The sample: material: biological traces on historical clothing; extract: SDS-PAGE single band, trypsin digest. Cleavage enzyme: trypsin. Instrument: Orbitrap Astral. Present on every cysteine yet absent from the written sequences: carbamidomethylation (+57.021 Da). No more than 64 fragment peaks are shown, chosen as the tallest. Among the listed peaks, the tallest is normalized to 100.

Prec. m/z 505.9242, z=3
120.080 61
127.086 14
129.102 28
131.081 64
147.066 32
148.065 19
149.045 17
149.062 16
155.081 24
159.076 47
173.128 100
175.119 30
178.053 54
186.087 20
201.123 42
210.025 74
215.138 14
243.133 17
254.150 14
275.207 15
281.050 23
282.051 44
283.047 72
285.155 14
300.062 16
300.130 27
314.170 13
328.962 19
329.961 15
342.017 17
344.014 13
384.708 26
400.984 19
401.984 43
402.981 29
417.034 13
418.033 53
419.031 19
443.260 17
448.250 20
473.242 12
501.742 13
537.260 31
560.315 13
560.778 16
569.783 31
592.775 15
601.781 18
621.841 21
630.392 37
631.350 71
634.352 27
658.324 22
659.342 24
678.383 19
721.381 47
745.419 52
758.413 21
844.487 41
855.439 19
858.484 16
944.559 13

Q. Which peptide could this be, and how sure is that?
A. SLIEAM[+15.9949]SHAGITNR
Assignment confidence: firm

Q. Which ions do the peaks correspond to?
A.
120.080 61 unknown
127.086 14 unknown
129.102 28 unknown
131.081 64 unknown
147.066 32 unknown
148.065 19 unknown
149.045 17 unknown
149.062 16 unknown
155.081 24 unknown
159.076 47 unknown
173.128 100 a2
175.119 30 y1
178.053 54 unknown
186.087 20 unknown
201.123 42 b2
210.025 74 unknown
215.138 14 unknown
243.133 17 unknown
254.150 14 unknown
275.207 15 unknown
281.050 23 unknown
282.051 44 unknown
283.047 72 unknown
285.155 14 unknown
300.062 16 unknown
300.130 27 unknown
314.170 13 internal IEA
328.962 19 unknown
329.961 15 unknown
342.017 17 unknown
344.014 13 unknown
384.708 26 y7^2
400.984 19 unknown
401.984 43 unknown
402.981 29 unknown
417.034 13 unknown
418.033 53 unknown
419.031 19 unknown
443.260 17 unknown
448.250 20 unknown
473.242 12 unknown
501.742 13 y9^2
537.260 31 y10^2
560.315 13 y5
560.778 16 unknown
569.783 31 y11-64^2
592.775 15 y11-18^2
601.781 18 y11^2
621.841 21 unknown
630.392 37 unknown
631.350 71 y6
634.352 27 unknown
658.324 22 y12^2
659.342 24 unknown
678.383 19 unknown
721.381 47 unknown
745.419 52 unknown
758.413 21 unknown
844.487 41 unknown
855.439 19 y8
858.484 16 unknown
944.559 13 unknown